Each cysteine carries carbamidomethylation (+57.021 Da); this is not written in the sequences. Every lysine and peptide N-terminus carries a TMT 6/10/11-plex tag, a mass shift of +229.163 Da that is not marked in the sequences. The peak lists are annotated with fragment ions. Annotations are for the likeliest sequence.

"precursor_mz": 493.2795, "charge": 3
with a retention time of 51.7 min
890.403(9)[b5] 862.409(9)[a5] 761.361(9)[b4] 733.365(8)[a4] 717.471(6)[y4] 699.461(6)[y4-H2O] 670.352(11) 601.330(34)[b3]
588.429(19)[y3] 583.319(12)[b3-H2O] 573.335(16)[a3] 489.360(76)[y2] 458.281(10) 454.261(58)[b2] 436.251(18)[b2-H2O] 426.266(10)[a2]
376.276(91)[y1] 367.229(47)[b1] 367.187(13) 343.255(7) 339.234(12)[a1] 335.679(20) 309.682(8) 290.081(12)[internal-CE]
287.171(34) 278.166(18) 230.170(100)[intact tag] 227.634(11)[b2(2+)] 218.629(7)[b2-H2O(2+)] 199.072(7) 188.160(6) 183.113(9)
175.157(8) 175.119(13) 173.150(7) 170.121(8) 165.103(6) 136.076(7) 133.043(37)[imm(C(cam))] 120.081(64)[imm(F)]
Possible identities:
  HSFCEVLK, 99%
PTMs: only the fixed ones
Precursor mass error: +0.1 ppm
Bond coverage: 7 of 7
Protein: NADH-ubiquinone oxidoreductase 75 kDa subunit, mitochondrial (Ndufs1, Q91VD9)
Location: 460-467
Organism: Mus musculus
Order not fixed by the main ion series: none

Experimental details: This one is from Mus musculus. The enzyme used for digestion was trypsin. Source instrument: Q Exactive HF.